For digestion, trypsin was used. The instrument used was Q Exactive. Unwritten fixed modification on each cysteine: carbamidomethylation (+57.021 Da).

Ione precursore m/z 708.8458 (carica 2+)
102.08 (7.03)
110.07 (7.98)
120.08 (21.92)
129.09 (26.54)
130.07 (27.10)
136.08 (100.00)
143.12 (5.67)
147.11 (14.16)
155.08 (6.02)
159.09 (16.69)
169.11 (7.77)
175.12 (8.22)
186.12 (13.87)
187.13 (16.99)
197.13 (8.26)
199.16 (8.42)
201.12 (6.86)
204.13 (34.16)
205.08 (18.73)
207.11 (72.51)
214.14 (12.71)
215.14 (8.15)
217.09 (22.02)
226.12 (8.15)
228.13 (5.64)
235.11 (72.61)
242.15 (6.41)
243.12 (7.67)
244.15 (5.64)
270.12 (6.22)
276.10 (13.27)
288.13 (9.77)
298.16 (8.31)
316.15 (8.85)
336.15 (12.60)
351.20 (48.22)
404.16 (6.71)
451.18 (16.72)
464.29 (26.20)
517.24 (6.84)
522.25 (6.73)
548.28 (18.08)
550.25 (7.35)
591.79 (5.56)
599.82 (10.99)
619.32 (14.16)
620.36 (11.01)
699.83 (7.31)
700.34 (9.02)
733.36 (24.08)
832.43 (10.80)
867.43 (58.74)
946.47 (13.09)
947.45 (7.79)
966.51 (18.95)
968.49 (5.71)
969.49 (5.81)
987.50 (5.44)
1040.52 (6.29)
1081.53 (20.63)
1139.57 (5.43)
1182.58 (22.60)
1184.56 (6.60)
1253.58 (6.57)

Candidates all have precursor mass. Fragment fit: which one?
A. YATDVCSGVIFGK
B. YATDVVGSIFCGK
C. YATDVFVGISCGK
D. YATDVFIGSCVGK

A, i.e. YATDVCSGVIFGK. In terms of matched b and y ions, the counts are 13 for A, 11 for B, 11 for C and 11 for D.

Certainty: 99%
Identified fragments:
136.08: immonium Y
235.11: b2+
207.11: a2+
867.43: y8+
351.20: y3+
204.13: y2+
464.29: y4+
1182.58: y11+
120.08: immonium F
1081.53: y10+
966.51: y9+
451.18: b4+
147.11: y1+
336.15: b3+
700.34: parent-NH3++
316.15: int TDV
550.25: b5+
699.83: parent-H2O++
522.25: a5+
404.16: int VCSG
591.79: y11++